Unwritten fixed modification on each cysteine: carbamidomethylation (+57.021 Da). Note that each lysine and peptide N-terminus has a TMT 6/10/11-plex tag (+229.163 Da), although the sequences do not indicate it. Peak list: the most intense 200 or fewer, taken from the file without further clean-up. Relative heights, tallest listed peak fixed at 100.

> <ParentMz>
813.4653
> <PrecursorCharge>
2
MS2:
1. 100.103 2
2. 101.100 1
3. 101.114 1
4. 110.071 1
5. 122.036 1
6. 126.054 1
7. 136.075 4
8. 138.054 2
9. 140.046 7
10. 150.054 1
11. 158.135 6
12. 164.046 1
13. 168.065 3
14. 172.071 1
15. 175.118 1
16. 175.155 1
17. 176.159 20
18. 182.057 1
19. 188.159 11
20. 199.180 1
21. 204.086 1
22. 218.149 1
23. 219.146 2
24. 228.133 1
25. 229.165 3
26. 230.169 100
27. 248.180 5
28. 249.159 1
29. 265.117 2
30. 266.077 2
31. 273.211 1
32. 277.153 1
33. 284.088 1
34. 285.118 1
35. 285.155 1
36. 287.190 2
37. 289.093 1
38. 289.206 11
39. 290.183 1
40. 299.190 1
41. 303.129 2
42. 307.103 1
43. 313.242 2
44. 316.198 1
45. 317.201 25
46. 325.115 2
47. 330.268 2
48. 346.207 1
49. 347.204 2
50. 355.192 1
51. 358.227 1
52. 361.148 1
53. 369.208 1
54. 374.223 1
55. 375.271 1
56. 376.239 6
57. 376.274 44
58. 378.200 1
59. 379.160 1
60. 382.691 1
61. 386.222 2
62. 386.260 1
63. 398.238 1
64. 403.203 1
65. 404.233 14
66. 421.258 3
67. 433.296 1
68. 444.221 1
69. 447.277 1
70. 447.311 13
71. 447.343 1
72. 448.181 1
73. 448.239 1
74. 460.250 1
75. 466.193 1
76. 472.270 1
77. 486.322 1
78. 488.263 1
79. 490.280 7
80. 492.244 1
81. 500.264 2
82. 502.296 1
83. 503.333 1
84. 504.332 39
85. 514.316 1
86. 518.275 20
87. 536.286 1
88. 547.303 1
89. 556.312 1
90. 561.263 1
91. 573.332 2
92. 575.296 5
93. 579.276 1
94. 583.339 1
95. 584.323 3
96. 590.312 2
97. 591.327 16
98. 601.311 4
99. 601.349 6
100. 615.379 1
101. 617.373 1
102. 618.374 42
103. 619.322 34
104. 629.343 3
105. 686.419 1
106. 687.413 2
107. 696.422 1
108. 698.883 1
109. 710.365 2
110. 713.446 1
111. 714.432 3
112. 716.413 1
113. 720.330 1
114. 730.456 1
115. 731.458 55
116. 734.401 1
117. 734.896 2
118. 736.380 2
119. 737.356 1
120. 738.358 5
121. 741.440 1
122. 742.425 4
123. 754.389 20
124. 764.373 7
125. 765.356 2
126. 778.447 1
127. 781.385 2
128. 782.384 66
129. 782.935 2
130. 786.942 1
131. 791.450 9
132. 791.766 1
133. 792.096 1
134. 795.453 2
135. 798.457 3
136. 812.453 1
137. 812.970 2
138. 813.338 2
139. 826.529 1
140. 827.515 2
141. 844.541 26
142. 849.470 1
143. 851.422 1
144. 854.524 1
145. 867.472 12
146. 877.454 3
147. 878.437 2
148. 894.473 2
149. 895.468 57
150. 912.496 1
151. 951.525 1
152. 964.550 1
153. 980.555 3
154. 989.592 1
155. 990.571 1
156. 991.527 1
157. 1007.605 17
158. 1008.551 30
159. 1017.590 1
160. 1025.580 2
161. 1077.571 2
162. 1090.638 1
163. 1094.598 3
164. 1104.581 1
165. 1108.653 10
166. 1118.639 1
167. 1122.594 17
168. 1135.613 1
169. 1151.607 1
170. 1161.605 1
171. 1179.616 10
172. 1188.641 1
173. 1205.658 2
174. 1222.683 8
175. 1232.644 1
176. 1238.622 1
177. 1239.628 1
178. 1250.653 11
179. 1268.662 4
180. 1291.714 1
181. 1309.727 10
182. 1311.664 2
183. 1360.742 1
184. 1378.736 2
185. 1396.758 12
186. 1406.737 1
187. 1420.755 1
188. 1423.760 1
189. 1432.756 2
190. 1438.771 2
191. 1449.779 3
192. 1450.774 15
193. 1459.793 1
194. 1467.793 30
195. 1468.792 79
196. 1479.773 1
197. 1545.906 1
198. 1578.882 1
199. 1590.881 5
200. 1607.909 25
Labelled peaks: 376.274 [y1 +K], 447.311 [y2 +A], 504.332 [y3 +G], 618.374 [y4 +N], 731.458 [y5 +L], 844.541 [y6 +I], 1007.605 [y7 +Y], 1108.653 [y8 +T], 1222.683 [y9 +N], 1309.727 [y10 +S], 317.201 [b1 +S], 404.233 [b2 +S], 518.275 [b3 +N], 619.322 [b4 +T], 782.384 [b5 +Y], 895.468 [b6 +I], 1008.551 [b7 +L], 1122.594 [b8 +N], 1179.616 [b9 +G], 1250.653 [b10 +A], 486.322 [y3-H2O], 601.349 [y4-NH3], 714.432 [y5-NH3], 827.515 [y6-NH3], 990.571 [y7-NH3], 1090.638 [y8-H2O], 1205.658 [y9-NH3], 1291.714 [y10-H2O], 386.222 [b2-H2O], 500.264 [b3-H2O], 601.311 [b4-H2O], 764.373 [b5-H2O], 765.356 [b5-NH3], 877.454 [b6-H2O], 878.437 [b6-NH3], 991.527 [b7-NH3], 1104.581 [b8-H2O], 1161.605 [b9-H2O], 1232.644 [b10-H2O], 289.206 [a1], 376.239 [a2], 490.280 [a3], 591.327 [a4], 754.389 [a5], 867.472 [a6], 980.555 [a7], 1094.598 [a8], 172.071 [internal NG], 228.133 [internal LN], 249.159 [internal YI-CO], 265.117 [internal TY], 277.153 [internal YI], 285.118 [internal SNT-H2O], 285.155 [internal LNG], 303.129 [internal SNT], 361.148 [internal NTY-H2O], 378.200 [internal TYI], 379.160 [internal NTY], 398.238 [internal ILNG], 466.193 [internal SNTY], 492.244 [internal NTYI], 136.075 [imm Y], 230.169 [tag ion]
Top candidate: SSNTYILNGAK
Estimated probability: 0.99
PTMs: only the fixed ones; Chemical formula: C66[13C]8H122N16[15N]2O22; Monoisotopic mass: 1624.9190 Da; Error: -1.8 ppm; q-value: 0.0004; Source protein: glutaryl-CoA dehydrogenase (ETF) (NEMVEDRAFT_v1g159736, A7RKC0); Position in protein: 135-145; Protein's organism: Nematostella vectensis; Neutral mass: 1624.916 Da

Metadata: Organism(s): Nematostella vectensis. Conditions of this sample: material: decellularized mesoglea (extracellular matrix). The proteins had been digested by trypsin. Instrument for these spectra: Q Exactive.